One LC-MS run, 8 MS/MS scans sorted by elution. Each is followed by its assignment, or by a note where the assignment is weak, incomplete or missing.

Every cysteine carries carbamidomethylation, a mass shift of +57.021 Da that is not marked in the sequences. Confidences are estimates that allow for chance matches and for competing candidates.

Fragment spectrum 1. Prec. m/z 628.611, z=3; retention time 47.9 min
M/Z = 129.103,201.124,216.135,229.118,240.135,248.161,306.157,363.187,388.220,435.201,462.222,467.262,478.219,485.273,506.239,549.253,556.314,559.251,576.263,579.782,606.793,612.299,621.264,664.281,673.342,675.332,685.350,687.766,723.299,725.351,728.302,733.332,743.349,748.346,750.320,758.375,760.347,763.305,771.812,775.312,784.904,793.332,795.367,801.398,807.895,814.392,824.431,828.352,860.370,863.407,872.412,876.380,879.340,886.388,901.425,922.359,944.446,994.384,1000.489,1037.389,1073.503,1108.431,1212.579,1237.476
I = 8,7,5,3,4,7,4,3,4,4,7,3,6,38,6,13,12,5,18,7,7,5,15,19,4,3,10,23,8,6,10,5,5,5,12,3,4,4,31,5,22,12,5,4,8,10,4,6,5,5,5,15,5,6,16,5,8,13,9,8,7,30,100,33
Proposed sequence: EVIPAHEADEEDADDTK, near certain, 99%
Modified residues: none | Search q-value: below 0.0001 | Neutral mass: 1882.811 Da
Ions assigned: 248.161 -> y2+, 363.187 -> y3+, 478.219 -> y4+, 549.253 -> y5+, 664.281 -> y6+, 793.332 -> y7+, 922.359 -> y8+, 1037.389 -> y9+, 1108.431 -> y10+, 1237.476 -> y11+, 687.766 -> y12++, 723.299 -> y13++, 771.812 -> y14++, 828.352 -> y15++, 229.118 -> b2+, 129.103 -> y1-H2O+, 775.312 -> y7-H2O+, 763.305 -> y14-NH3++, 758.375 -> b7-H2O+, 944.446 -> b9-H2O+, 1073.503 -> b10-H2O+, 201.124 -> a2+, 306.157 -> internal PAH, 435.201 -> internal PAHE, 506.239 -> internal PAHEA, 621.264 -> internal PAHEAD

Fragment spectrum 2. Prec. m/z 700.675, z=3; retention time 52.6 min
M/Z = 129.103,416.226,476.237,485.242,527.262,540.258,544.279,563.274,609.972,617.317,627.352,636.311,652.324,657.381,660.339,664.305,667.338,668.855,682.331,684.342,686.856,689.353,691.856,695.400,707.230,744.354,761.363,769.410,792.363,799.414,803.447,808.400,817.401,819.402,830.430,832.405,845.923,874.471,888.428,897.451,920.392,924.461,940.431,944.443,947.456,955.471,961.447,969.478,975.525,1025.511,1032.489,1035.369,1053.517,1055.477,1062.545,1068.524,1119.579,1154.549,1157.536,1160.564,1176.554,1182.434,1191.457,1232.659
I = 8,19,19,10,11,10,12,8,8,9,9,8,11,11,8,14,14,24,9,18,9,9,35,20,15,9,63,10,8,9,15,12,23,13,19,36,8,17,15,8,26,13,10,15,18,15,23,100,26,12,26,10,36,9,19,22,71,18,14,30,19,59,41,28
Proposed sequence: QARPGSSLGDVAEAPTQQCK, very likely, 90%
Modified residues: only the fixed ones | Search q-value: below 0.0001 | Neutral mass: 2099.003 Da
Ions assigned: 664.305 -> y5+, 761.363 -> y6+, 832.405 -> y7+, 961.447 -> y8+, 1032.489 -> y9+, 684.342 -> b7+, 969.478 -> b10+, 485.242 -> b10++, 1068.524 -> b11+, 897.451 -> b18++, 129.103 -> y1-H2O+, 476.237 -> b10-H2O++, 888.428 -> b18-H2O++
Further peaks fit a co-eluting peptide: APLGSTASSNAVAVR, 2+, precursor 700.88. Ions: 874.471 -> y9+, 975.525 -> y10+, 1119.579 -> y12+, 1232.659 -> y13+

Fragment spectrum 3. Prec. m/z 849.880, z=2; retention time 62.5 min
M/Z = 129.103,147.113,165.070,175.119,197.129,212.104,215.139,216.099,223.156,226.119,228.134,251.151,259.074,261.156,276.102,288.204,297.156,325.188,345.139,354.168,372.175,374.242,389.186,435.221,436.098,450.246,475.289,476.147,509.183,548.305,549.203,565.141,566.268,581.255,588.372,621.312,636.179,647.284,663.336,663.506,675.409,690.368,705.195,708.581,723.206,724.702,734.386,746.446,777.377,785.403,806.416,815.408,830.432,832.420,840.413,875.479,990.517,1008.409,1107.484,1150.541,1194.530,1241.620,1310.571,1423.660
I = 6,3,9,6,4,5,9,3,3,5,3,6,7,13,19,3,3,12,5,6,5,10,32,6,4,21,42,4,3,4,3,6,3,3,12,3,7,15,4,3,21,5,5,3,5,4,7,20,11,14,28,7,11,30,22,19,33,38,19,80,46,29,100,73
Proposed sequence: M[+15.9949]QLCCDEASITLNK, near certain, 99%
Modified residues: oxidation on M1 | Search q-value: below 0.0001 | Neutral mass: 1697.745 Da
Ions assigned: 147.113 -> y1+, 261.156 -> y2+, 374.242 -> y3+, 475.289 -> y4+, 588.372 -> y5+, 675.409 -> y6+, 746.446 -> y7+, 875.479 -> y8+, 990.517 -> y9+, 1150.541 -> y10+, 1310.571 -> y11+, 1423.660 -> y12+, 276.102 -> b2+, 389.186 -> b3+, 129.103 -> y1-H2O+, 647.284 -> y11-NH3++, 212.104 -> b2-CH4SO+, 259.074 -> b2-NH3+, 325.188 -> b3-CH4SO+, 197.129 -> internal IT-H2O, 215.139 -> internal IT, 228.134 -> internal LN, 436.098 -> internal CCD, 476.147 -> internal CDEA, 565.141 -> internal CCDE

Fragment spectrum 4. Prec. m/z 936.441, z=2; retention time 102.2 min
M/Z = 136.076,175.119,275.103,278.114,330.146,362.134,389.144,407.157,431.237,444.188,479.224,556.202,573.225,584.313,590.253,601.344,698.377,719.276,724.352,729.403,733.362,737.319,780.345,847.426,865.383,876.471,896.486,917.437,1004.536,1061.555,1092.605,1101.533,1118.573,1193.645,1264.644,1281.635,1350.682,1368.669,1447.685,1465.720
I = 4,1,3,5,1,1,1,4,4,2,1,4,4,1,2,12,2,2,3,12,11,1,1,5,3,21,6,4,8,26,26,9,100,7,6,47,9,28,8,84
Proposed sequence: [+42.0106]-SYNPSYGGQFQGLNAAR, near certain, 99%
Modified residues: acetylation on the N-terminus | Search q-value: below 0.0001 | Neutral mass: 1870.867 Da
Ions assigned: 175.119 -> y1+, 431.237 -> y4+, 601.344 -> y6+, 729.403 -> y7+, 876.471 -> y8+, 1004.536 -> y9+, 1061.555 -> y10+, 1118.573 -> y11+, 1281.635 -> y12+, 1368.669 -> y13+, 1465.720 -> y14+, 733.362 -> y14++, 407.157 -> b3+, 584.313 -> y6-NH3+, 724.352 -> y14-H2O++, 275.103 -> b2-H2O+, 389.144 -> b3-H2O+, 278.114 -> internal YN, 136.076 -> imm Y

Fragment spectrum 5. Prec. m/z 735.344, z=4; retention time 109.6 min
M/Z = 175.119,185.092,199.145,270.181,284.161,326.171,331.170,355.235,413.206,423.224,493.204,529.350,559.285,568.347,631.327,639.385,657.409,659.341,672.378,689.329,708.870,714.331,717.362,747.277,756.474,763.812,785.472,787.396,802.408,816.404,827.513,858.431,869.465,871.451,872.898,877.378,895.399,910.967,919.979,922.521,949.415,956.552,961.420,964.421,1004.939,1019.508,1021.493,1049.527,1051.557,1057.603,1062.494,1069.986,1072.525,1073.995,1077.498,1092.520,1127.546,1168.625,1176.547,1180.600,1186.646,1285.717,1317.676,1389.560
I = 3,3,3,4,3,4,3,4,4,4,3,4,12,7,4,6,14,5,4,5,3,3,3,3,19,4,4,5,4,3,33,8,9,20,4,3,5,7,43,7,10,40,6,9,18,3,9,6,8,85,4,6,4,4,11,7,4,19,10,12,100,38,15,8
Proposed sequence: DADGSLQILQGPHGDEEVIACREDDAK, toss-up, 60%
Neutral mass: 2937.347 Da
Ions assigned: 964.421 -> y8+, 1077.498 -> y9+, 1176.547 -> y10+, 949.415 -> y17++, 1069.986 -> y19++, 1004.939 -> y18-NH3++, 872.898 -> b17-H2O++

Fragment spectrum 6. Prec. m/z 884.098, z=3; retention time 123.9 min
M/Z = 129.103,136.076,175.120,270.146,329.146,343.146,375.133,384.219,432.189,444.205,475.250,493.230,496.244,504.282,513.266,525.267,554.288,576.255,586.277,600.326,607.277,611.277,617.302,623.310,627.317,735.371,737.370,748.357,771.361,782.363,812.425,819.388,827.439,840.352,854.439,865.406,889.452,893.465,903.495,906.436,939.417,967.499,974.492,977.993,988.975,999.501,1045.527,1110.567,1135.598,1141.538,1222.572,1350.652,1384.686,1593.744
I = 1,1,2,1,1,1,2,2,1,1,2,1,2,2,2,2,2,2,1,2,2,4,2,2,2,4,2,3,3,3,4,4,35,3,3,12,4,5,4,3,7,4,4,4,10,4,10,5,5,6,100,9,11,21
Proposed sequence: MTQAELAQAINEKPSVVNDYESGR, very likely, 90%
Modified residues: none | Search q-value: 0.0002 | Neutral mass: 2649.272 Da
Ions assigned: 175.120 -> y1+, 611.277 -> y5+, 840.352 -> y7+, 939.417 -> y8+, 1222.572 -> y11+, 1350.652 -> y12+, 1593.744 -> y14+, 889.452 -> y16++, 988.975 -> y18++, 1045.527 -> y19++, 432.189 -> b4+, 343.146 -> b3-H2O+, 329.146 -> internal QAE, 136.076 -> imm Y

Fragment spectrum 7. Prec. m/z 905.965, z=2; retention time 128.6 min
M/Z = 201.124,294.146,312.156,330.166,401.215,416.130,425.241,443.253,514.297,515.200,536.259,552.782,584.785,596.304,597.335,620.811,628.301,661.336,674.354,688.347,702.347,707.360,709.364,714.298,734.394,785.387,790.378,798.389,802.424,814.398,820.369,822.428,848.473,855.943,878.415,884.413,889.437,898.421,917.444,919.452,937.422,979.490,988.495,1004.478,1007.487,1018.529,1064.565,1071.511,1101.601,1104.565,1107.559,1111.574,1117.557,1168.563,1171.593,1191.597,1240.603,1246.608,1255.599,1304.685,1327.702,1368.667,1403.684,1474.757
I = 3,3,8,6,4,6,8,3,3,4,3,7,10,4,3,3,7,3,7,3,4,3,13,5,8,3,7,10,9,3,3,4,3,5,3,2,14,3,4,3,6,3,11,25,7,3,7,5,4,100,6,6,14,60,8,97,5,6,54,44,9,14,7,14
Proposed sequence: EVTLLSPCLHM[+15.9949]LPER, near certain, 99%
Modified residues: oxidation on M11 | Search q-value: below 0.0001 | Neutral mass: 1809.915 Da
Ions assigned: 401.215 -> y3+, 514.297 -> y4+, 661.336 -> y5+, 798.389 -> y6+, 1071.511 -> y8+, 536.259 -> y8++, 1168.563 -> y9+, 584.785 -> y9++, 1255.599 -> y10+, 628.301 -> y10++, 330.166 -> b3+, 443.253 -> b4+, 597.335 -> y5-CH4SO+, 734.394 -> y6-CH4SO+, 1104.565 -> y9-CH4SO+, 552.782 -> y9-CH4SO++, 1191.597 -> y10-CH4SO+, 596.304 -> y10-CH4SO++, 1304.685 -> y11-CH4SO+, 312.156 -> b3-H2O+, 425.241 -> b4-H2O+, 201.124 -> a2+
Further peaks fit a co-eluting peptide: EEIHKDLLVTGAYEISDQSGGAGGLR, 3+, precursor 905.80. Ions: 917.444 -> y10+, 1004.478 -> y11+, 1117.557 -> y12+, 1246.608 -> y13+

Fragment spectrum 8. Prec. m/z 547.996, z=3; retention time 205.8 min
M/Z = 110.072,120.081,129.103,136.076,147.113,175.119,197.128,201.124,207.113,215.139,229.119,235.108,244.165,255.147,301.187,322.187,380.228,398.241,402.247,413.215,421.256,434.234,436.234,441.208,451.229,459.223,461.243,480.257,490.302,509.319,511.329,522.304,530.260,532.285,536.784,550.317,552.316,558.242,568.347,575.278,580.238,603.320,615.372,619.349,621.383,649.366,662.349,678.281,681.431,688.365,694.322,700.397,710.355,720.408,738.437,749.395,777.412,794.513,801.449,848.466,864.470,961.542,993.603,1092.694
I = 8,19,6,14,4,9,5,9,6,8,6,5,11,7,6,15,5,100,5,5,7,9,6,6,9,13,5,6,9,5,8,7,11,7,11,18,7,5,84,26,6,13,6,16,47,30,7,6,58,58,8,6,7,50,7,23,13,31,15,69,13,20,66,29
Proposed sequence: VELAHVAQLIGLPGPK, near certain, 99%
Modified residues: none | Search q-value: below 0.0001 | Neutral mass: 1640.966 Da
Ions assigned: 147.113 -> y1+, 244.165 -> y2+, 301.187 -> y3+, 398.241 -> y4+, 511.329 -> y5+, 568.347 -> y6+, 681.431 -> y7+, 794.513 -> y8+, 993.603 -> y10+, 1092.694 -> y11+, 615.372 -> y12++, 229.119 -> b2+, 649.366 -> b6+, 720.408 -> b7+, 848.466 -> b8+, 961.542 -> b9+, 129.103 -> y1-H2O+, 380.228 -> y4-H2O+, 532.285 -> b5-H2O+, 201.124 -> a2+, 322.187 -> internal LAH, 421.256 -> internal LAHV, 436.234 -> internal HVAQ, 451.229 -> internal ELAH, 110.072 -> imm H

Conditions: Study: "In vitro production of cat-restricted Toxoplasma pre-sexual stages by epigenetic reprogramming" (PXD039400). The study's record names Homo sapiens and Toxoplasma gondii RH. Experimental condition: strain: RH AP2XII-1 mAID / AP2XI-2 mAID; material: infected human foreskin fibroblast cells; genotype: AP2XII-1 and AP2XI-2 conditional double knockdown (auxin-inducible degron); treatment: indole-3-acetic acid (AP2 depletion); time: 48 h; medium: DMEM with 10% fetal bovine serum. Protein digestion was performed with trypsin. For these measurements the instrument was Q Exactive HF.